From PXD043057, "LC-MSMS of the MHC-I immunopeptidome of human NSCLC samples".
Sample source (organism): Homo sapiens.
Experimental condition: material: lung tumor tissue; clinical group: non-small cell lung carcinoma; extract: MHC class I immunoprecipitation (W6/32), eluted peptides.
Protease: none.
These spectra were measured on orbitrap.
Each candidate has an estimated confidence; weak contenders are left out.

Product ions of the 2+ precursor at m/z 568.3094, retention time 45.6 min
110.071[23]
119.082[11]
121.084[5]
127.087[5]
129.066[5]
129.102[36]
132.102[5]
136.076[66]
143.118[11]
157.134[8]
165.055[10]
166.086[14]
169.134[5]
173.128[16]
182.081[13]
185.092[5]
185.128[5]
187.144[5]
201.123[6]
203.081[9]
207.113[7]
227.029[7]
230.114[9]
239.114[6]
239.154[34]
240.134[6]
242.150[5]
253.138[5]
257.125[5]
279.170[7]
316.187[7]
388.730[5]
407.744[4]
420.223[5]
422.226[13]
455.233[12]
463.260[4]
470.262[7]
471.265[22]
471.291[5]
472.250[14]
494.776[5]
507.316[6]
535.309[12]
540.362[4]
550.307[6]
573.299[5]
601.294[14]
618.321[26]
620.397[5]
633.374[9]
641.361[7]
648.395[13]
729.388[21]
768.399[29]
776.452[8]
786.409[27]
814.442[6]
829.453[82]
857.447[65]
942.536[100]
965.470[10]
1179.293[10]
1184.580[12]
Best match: SLRDEKGALF
Match probability: 0.99
Chemical formula: C50H82N14O16 | Precursor error: +0.8 ppm | Explained intensity: 33% | Observed mass: 1134.604 Da | Order not fixed by the main ion series: S1-L2, R3-D4
Explained peaks: 166.086 = y1, 173.128 = a2, 201.123 = b2, 242.150 = GAL internal, 279.170 = y2, 420.223 = b8-H2O++, 472.250 = b4, 573.299 = a5, 601.294 = b5, 729.388 = b6, 768.399 = b7-H2O, 786.409 = b7, 829.453 = a8, 857.447 = b8